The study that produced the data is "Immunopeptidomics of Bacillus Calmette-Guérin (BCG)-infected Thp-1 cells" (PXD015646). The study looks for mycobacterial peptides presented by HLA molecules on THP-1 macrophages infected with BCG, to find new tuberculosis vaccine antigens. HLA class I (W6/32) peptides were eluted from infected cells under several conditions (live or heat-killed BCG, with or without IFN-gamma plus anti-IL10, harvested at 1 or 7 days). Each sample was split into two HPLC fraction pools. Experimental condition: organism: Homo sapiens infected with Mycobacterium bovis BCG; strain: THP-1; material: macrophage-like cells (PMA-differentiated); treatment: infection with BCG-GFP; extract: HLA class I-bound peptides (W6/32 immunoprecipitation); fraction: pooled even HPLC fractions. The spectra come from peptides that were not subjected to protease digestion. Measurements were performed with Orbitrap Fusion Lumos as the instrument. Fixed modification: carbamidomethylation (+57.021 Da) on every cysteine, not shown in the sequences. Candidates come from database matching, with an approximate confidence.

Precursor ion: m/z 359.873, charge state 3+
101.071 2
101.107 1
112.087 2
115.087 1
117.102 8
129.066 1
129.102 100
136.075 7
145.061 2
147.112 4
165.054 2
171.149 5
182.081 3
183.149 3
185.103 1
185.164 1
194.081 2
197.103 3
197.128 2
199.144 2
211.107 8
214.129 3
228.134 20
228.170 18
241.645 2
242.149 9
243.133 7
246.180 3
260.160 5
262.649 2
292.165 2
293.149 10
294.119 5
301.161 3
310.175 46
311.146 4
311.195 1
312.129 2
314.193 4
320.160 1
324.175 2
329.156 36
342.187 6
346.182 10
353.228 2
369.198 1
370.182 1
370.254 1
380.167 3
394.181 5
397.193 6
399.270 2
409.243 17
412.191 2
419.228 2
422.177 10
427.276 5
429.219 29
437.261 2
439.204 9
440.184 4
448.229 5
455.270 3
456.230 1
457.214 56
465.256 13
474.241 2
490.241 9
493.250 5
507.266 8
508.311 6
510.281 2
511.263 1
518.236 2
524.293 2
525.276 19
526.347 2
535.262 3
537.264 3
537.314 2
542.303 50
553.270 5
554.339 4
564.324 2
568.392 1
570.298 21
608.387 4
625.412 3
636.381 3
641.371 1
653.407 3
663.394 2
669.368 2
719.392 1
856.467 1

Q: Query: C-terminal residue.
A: Tyrosine (Y).

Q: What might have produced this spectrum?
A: DGRQIVVKY 99%

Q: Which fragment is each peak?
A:
* 101.071 = immonium Q
* 101.107 = immonium K
* 112.087 = immonium R-NH3
* 136.075 = immonium Y
* 145.061 = a2
* 182.081 = y1
* 292.165 = y2-H2O
* 293.149 = y2-NH3
* 301.161 = a3
* 310.175 = y2
* 311.146 = b3-H2O
* 312.129 = b3-NH3
* 329.156 = b3
* 342.187 = internal-GRQ
* 409.243 = y3
* 429.219 = a4
* 439.204 = b4-H2O
* 440.184 = b4-NH3
* 455.270 = internal-GRQI
* 457.214 = b4
* 508.311 = y4
* 542.303 = a5
* 553.270 = b5-NH3
* 570.298 = b5
* 641.371 = a6
* 669.368 = b6

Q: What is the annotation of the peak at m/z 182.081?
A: m/z: 182.081 | Ion: y1 | Description: the last residue (Y), charge 1+

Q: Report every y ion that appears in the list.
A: y1, y2, y3 and y4.